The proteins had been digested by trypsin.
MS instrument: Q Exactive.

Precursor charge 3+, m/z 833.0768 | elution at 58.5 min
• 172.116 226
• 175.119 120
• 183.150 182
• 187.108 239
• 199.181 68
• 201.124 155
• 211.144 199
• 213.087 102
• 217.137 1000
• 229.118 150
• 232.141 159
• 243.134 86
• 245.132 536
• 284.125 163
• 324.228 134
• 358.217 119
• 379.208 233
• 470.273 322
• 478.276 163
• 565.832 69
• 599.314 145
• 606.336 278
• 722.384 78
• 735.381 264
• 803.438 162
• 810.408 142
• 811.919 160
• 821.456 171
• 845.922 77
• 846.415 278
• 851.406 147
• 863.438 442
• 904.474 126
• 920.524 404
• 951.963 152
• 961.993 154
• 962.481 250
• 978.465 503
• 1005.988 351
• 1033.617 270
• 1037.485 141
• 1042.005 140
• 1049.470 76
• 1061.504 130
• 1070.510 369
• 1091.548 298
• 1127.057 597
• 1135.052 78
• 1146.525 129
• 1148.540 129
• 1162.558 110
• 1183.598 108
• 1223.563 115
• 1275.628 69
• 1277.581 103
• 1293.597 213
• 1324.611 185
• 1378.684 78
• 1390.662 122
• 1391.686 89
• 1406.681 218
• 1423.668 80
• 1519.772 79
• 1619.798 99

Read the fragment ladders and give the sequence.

Precursor at m/z 833.0768 and 3+, hence neutral mass 2496.209 Da.

The y ladder begins at 19.018 (water plus a proton) and is read from the C-terminus:
y1 175.119: +156.101 = R
y2 232.141: +57.022 = G
y3 379.208: +147.067 = F
y4 478.276: +99.068 = V
y5 606.336: +128.060 = Q
y6 735.381: +129.045 = E
y7 863.438: +128.057 = Q
y8 978.465: +115.027 = D
y9 1091.548: +113.083 = L/I
What is left from the last y ion to MH+: 1405.67 = a gap, left open

Stepping through the b ions from the N-terminus, beginning from a proton (1.007):
b2 245.132: +244.125 = possibly F + P, or L/I + M (order not shown)
b3 358.217: +113.085 = L/I
b? 1146.525: +788.308 = a gap, left open
b? 1293.597: +147.072 = F
b? 1406.681: +113.084 = L/I
b? 1519.772: +113.091 = L/I

These steps get as far as (244.125 Da)L(788.308 Da)FLLDQEQVFGR, leaving the gaps open. L stands for leucine or isoleucine, which have the same mass.

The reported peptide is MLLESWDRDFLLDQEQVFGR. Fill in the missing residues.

244.125 = ML (calculated 244.125)
788.308 = ESWDRD (calculated 788.309)
Peptide mass: 2496.211 Da (calculated).

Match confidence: very high
Fragment matches: 175.119 -> y(1) | 201.124 -> internal LD-CO | 217.137 -> a(2) | 229.118 -> internal LD | 232.141 -> y(2) | 243.134 -> internal LE | 245.132 -> b(2) | 358.217 -> b(3) | 379.208 -> y(3) | 478.276 -> y(4) | 606.336 -> y(5) | 735.381 -> y(6) | 811.919 -> y(13)²⁺ | 846.415 -> y(7)-NH3 | 863.438 -> y(7) | 962.481 -> y(15)²⁺ | 978.465 -> y(8) | 1005.988 -> y(16)²⁺ | 1061.504 -> y(17)-H2O²⁺ | 1070.510 -> y(17)²⁺ | 1091.548 -> y(9) | 1127.057 -> y(18)²⁺ | 1146.525 -> b(9) | 1183.598 -> y(19)²⁺ | 1293.597 -> b(10) | 1378.684 -> a(11) | 1406.681 -> b(11) | 1519.772 -> b(12)